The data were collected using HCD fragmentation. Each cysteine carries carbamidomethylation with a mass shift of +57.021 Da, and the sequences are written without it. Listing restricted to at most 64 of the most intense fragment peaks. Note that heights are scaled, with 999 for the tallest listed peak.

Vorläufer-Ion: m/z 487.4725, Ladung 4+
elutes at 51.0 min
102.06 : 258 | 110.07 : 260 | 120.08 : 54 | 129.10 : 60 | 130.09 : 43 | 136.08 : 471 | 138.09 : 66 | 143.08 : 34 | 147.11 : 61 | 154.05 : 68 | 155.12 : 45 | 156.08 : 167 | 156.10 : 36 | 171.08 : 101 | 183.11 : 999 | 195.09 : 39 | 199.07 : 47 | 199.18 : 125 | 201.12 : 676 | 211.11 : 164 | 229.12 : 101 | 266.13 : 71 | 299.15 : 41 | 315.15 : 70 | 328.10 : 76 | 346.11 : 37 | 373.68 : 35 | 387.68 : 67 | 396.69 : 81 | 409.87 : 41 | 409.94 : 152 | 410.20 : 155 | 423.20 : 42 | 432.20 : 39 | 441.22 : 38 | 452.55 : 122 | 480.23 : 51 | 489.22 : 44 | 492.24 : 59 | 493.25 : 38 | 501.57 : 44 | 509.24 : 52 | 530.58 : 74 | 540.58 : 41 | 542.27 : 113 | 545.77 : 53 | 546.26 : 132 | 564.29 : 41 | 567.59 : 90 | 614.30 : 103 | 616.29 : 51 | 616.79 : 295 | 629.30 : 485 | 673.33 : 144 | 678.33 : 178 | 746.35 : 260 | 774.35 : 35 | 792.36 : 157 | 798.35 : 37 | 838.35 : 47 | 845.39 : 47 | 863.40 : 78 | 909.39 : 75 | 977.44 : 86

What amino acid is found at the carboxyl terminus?
Histidine, i.e. H.

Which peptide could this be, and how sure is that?
EVESM[+15.9949]GAHLNAYSTREH
Estimated confidence: 99%

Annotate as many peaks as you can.
102.06 = a(1); 110.07 = immonium H; 136.08 = immonium Y; 156.08 = y(1); 201.12 = a(2); 211.11 = b(2)-H2O; 229.12 = b(2); 266.13 = int. GAH; 315.15 = y(5)^2; 387.68 = y(6)-H2O^2; 396.69 = y(6)^2; 409.87 = y(10)^3; 423.20 = y(7)-H2O^2; 432.20 = y(7)^2; 441.22 = y(3); 452.55 = y(12)^3; 489.22 = y(8)^2; 501.57 = y(13)^3; 530.58 = y(14)^3; 542.27 = y(4); 545.77 = y(9)^2; 614.30 = y(10)^2; 629.30 = y(5); 678.33 = y(12)^2; 774.35 = y(6)-H2O; 792.36 = y(6); 845.39 = y(7)-H2O; 863.40 = y(7); 977.44 = y(8)

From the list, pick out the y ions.
y1, y3, y4, y5, y6, y7, y8, y9, y10, y12, y13 and y14.